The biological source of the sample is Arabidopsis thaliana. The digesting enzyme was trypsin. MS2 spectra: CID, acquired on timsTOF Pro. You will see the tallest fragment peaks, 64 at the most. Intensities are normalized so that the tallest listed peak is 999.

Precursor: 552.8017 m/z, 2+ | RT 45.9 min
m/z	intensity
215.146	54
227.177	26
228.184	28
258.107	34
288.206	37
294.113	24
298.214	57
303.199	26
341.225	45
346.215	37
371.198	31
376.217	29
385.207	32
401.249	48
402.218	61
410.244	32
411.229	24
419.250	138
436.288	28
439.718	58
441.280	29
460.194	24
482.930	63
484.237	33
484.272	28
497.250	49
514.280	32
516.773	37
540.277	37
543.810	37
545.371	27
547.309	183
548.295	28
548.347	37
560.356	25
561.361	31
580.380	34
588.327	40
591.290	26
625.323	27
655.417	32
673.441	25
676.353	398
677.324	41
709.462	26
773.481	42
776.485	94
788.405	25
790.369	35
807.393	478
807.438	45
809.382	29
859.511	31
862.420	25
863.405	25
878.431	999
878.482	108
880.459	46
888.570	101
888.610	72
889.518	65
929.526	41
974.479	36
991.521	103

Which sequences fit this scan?
LLAMEQMLR - 0.99

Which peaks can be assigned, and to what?
227.177 b2, 288.206 y2, 298.214 b3, 402.218 y3-NH3, 419.250 y3, 439.718 y7(2+), 460.194 int(AMEQ), 547.309 y4, 676.353 y5, 790.369 y6-NH3, 807.393 y6, 878.431 y7, 974.479 y8-NH3, 991.521 y8

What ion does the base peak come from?
The annotation at m/z 878.431 is y7, which stands for the last 7 residues (AMEQMLR), charge 1+.

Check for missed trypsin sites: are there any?
There are none.